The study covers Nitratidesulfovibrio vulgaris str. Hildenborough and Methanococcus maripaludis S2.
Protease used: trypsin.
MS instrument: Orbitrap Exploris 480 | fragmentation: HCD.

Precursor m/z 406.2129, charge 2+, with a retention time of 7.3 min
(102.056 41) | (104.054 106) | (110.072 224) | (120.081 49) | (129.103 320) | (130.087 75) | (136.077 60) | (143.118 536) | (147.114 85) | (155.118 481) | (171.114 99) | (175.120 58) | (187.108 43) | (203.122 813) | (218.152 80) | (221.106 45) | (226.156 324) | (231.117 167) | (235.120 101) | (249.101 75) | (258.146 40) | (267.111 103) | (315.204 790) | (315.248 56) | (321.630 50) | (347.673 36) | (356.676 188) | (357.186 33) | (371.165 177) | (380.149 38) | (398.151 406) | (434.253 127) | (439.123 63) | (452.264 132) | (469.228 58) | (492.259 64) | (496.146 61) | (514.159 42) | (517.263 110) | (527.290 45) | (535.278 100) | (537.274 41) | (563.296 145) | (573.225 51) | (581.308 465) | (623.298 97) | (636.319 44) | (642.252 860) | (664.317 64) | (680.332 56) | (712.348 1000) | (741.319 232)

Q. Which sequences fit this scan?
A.
- VMEHPKA	near certain

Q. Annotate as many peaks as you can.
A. 218.152 = y(2), 315.204 = y(3), 452.264 = y(4), 581.308 = y(5), 712.348 = y(6), 356.676 = y(6)++, 231.117 = b(2), 434.253 = y(4)-H2O, 563.296 = y(5)-H2O, 347.673 = y(6)-H2O++, 203.122 = a(2), 226.156 = internal-PK, 235.120 = internal-HP, 249.101 = internal-EH-H2O, 267.111 = internal-EH, 398.151 = internal-MEH, 492.259 = internal-EHPK, 102.056 = imm E, 104.054 = imm M, 110.072 = imm H

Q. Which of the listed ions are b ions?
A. b2.

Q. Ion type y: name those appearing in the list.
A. y2, y3, y4, y5 and y6.

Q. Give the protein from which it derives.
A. Late competence development protein ComFB (DVU_2489, Q728W3, Nitratidesulfovibrio vulgaris), residues 246 to 252.